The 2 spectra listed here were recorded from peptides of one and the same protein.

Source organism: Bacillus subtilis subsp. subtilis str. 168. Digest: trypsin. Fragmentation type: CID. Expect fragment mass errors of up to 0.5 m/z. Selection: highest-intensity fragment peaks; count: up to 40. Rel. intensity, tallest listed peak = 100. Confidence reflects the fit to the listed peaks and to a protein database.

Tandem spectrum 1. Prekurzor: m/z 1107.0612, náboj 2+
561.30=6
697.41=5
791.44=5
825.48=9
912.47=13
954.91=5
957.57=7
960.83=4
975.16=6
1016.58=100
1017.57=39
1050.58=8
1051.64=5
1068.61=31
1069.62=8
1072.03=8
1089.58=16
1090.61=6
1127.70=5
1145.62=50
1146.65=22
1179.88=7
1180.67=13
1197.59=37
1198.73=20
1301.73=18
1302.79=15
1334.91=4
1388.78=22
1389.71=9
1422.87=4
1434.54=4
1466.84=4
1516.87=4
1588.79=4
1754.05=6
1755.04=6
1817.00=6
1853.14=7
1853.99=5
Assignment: GAVAVLDAQSGVEPQTETVWR
Probability correct: 99%
Peak assignments:
561.30=6 = y4
697.41=5 = b8
791.44=5 = y6
825.48=9 = b9
912.47=13 = b10
954.91=5 = none
957.57=7 = none
960.83=4 = none
975.16=6 = none
1016.58=100 = y8
1017.57=39 = y8 13C
1050.58=8 = b12-H2O
1051.64=5 = none
1068.61=31 = b12
1069.62=8 = b12 13C
1072.03=8 = none
1089.58=16 = none
1090.61=6 = none
1127.70=5 = y9-H2O
1145.62=50 = y9
1146.65=22 = y9 13C
1179.88=7 = none
1180.67=13 = b13-NH3
1197.59=37 = b13
1198.73=20 = b13 13C
1301.73=18 = y11
1302.79=15 = y11 13C
1334.91=4 = none
1388.78=22 = y12
1389.71=9 = y12 13C
1422.87=4 = b15
1434.54=4 = none
1466.84=4 = none
1516.87=4 = y13
1588.79=4 = none
1754.05=6 = b18
1755.04=6 = b18 13C
1817.00=6 = none
1853.14=7 = b19
1853.99=5 = b19 13C

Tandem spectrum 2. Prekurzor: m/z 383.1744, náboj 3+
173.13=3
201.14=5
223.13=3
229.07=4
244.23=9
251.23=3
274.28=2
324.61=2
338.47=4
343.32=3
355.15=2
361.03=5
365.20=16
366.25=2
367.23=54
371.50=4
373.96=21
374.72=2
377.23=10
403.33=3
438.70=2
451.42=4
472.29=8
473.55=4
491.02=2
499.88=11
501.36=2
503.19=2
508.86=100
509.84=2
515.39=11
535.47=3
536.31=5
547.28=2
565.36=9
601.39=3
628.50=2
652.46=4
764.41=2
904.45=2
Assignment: MDHYEEVPK
Probability correct: 99%
Peak assignments:
173.13=3 = none
201.14=5 = none
223.13=3 = none
229.07=4 = b2-H2O
244.23=9 = y2
251.23=3 = none
274.28=2 = b4++
324.61=2 = none
338.47=4 = none
343.32=3 = y3
355.15=2 = none
361.03=5 = none
365.20=16 = none
366.25=2 = none
367.23=54 = none
371.50=4 = none
373.96=21 = y6-H2O++
374.72=2 = none
377.23=10 = parent-H2O+++
403.33=3 = b6++
438.70=2 = none
451.42=4 = y7++
472.29=8 = y4
473.55=4 = none
491.02=2 = none
499.88=11 = y8-H2O++
501.36=2 = b8++
503.19=2 = none
508.86=100 = y8++
509.84=2 = none
515.39=11 = none
535.47=3 = none
536.31=5 = none
547.28=2 = b4
565.36=9 = none
601.39=3 = y5
628.50=2 = none
652.46=4 = none
764.41=2 = y6
904.45=2 = b7

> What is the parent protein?
Elongation factor G (fusA, P80868).

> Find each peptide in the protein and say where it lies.
GAVAVLDAQSGVEPQTETVWR (101-121), MDHYEEVPK (671-679).

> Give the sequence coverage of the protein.
30/692 residues (4%).